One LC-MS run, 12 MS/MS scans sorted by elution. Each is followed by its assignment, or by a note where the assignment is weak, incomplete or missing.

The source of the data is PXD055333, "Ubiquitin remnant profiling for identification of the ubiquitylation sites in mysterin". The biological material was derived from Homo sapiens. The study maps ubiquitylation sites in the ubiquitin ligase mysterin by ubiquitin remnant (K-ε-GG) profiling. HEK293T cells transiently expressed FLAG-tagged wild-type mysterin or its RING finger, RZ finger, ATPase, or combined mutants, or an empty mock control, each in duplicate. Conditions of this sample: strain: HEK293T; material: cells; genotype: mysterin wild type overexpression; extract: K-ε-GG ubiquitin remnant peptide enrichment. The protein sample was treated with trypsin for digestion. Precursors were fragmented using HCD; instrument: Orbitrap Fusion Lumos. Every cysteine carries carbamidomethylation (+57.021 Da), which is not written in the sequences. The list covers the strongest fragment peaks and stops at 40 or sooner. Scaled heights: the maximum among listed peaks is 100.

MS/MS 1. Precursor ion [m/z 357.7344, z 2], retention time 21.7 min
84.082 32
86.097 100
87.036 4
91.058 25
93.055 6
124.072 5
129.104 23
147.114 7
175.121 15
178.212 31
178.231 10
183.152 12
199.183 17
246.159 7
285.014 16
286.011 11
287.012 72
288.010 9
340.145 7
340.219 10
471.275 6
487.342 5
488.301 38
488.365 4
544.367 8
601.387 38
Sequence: not identified

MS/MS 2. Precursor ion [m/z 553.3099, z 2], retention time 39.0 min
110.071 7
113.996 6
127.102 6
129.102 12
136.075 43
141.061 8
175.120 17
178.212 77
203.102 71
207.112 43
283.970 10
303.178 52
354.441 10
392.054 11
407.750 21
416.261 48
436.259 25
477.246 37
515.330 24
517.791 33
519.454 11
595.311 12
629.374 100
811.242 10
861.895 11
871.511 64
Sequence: not identified

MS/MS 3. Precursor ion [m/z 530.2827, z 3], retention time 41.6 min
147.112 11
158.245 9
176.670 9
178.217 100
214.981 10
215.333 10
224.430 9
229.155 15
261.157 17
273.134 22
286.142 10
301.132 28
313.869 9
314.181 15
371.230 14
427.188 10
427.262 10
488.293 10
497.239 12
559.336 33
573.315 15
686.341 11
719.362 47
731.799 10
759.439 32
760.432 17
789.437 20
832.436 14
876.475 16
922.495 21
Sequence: no confident match

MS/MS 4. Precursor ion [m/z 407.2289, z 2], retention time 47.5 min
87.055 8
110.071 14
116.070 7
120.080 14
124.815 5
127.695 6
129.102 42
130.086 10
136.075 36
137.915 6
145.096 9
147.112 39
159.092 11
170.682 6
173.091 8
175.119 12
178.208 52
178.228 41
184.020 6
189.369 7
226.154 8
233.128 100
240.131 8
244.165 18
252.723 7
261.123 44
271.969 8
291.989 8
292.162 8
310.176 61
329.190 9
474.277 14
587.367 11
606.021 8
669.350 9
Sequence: not identified

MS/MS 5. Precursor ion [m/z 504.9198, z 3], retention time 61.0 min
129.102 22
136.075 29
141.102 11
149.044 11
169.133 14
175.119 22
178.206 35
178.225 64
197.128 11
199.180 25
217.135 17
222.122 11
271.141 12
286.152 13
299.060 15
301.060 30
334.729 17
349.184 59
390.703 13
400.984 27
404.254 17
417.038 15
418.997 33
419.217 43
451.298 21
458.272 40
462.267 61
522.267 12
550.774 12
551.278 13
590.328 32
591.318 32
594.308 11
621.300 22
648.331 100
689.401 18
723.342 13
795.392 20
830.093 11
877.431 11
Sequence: HWRTHFGESSLR
Reliability: good
Interpreted peaks: 175.119 y1; 462.267 y4; 648.331 y6; 795.392 y7

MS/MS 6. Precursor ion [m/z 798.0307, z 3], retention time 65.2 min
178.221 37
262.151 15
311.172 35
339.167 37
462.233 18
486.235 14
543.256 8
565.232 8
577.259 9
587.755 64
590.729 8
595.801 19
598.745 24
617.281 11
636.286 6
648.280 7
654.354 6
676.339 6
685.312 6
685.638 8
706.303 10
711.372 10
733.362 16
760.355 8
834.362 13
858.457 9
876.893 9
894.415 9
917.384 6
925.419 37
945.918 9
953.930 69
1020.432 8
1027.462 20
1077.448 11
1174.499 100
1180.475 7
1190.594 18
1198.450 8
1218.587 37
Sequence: not identified

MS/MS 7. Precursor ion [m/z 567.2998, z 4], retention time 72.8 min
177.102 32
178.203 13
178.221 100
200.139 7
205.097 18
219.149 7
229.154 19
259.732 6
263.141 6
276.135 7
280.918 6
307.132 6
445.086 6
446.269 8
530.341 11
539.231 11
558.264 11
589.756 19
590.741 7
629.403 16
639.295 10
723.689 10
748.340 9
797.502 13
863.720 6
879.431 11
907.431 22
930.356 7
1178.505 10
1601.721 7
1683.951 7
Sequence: unassigned

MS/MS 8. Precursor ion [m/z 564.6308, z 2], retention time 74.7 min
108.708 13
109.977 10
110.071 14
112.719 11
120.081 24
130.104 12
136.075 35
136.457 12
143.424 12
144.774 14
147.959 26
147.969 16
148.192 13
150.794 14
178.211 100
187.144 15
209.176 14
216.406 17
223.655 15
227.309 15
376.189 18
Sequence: none found

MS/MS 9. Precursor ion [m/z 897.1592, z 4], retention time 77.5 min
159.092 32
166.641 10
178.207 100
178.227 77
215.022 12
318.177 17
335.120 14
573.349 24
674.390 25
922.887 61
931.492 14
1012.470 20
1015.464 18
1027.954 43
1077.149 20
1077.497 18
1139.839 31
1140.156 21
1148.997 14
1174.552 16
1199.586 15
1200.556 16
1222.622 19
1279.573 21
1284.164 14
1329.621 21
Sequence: no peptide assigned

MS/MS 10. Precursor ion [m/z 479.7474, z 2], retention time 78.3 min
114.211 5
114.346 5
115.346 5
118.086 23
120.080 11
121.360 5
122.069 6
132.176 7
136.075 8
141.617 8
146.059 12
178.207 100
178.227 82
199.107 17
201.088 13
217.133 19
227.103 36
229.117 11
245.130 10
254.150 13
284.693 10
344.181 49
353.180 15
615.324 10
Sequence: unknown

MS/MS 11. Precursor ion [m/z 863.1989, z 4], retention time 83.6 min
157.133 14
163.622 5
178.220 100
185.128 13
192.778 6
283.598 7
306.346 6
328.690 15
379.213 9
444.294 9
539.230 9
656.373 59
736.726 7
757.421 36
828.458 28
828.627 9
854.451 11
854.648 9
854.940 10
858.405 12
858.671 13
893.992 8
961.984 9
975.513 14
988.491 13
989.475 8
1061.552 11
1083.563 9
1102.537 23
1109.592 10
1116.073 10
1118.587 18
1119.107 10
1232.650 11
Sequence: unassigned

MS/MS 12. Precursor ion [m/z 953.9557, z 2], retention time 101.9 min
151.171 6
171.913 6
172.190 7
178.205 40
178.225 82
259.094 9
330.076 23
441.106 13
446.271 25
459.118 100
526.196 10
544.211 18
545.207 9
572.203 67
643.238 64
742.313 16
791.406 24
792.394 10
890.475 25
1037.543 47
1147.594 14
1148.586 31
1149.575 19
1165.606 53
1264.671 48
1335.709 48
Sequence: not identified